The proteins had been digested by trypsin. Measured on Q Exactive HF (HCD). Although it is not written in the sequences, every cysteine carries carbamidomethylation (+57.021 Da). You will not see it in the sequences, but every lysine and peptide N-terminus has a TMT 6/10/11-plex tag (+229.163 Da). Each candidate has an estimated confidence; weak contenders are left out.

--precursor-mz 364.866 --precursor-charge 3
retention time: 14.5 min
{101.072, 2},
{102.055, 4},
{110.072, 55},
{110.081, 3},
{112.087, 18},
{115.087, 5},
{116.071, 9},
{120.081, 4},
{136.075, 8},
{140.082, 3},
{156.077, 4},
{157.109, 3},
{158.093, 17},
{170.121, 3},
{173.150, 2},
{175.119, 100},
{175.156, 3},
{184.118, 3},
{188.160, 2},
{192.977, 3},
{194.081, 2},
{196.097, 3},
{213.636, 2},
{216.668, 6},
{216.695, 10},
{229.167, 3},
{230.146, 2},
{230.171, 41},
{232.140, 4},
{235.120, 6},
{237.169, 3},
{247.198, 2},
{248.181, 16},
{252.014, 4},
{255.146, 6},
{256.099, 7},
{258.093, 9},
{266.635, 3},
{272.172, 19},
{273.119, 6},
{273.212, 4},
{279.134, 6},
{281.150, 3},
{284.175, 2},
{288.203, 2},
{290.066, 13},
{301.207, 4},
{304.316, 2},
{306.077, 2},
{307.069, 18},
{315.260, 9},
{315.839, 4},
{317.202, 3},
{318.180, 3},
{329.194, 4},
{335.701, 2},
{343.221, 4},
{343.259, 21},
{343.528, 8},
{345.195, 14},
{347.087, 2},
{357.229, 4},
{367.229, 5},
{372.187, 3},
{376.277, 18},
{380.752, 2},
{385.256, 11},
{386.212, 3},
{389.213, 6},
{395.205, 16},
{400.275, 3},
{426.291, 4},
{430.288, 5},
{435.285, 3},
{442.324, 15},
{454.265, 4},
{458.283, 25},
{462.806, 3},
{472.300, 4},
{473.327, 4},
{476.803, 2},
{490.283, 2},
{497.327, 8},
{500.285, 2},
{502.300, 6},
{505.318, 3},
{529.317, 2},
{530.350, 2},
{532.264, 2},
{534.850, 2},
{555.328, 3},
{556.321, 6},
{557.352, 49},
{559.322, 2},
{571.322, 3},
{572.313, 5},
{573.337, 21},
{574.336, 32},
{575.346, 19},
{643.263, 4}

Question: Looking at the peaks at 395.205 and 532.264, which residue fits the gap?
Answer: The residue matching the gap of 137.059 is histidine (H), residue mass 137.059.

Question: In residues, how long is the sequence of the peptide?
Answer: It contains 7 residues.

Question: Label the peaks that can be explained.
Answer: 175.119 y1 +R | 232.140 y2 +G | 395.205 y3 +Y | 532.264 y4 +H | 266.635 y4^2+ | 343.259 b1 +L | 157.109 y1-18 | 158.093 y1-17 | 426.291 b2-64 | 497.327 b3-64 | 315.260 a1 | 110.072 imm H | 112.087 imm R-17 | 136.075 imm Y | 230.171 cleaved tag

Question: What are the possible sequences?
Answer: LM[+15.9949]AHYGR
Chance of being right: 0.95

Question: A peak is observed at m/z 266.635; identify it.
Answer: The peak at m/z 266.635 is y4^2+: the last 4 residues (HYGR), charge 2+.

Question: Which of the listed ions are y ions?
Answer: y1, y2, y3 and y4.